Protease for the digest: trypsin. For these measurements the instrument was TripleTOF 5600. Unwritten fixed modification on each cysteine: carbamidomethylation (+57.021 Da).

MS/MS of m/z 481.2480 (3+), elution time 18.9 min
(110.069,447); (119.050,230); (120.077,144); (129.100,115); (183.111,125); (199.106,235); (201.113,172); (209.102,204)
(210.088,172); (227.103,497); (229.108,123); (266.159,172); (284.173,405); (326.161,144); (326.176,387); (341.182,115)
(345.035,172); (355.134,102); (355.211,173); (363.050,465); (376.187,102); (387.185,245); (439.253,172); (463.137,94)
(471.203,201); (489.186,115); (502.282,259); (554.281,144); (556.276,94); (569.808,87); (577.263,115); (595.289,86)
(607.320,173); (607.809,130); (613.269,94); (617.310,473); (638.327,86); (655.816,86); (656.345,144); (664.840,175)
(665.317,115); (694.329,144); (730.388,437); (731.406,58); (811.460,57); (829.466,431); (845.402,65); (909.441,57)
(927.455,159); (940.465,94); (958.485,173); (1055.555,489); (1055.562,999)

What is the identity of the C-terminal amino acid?
It is lysine (K).

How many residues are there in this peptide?
It has 13 residues.

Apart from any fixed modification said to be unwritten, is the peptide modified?
None to report.

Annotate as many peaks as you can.
110.069: imm H
284.173: y(2)
355.211: y(3)
376.187: internal-IDF
387.185: b(4)
471.203: internal-DFAH
502.282: y(4)
554.281: internal-PEVID
569.808: y(10)-18^2
607.320: y(11)^2
617.310: y(5)
655.816: y(12)-18^2
664.840: y(12)^2
694.329: b(7)-18
730.388: y(6)
811.460: y(7)-18
829.466: y(7)
940.465: b(9)
958.485: y(8)
1055.555: y(9)

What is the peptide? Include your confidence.
LDGTPEVIDFAHK, probability 99%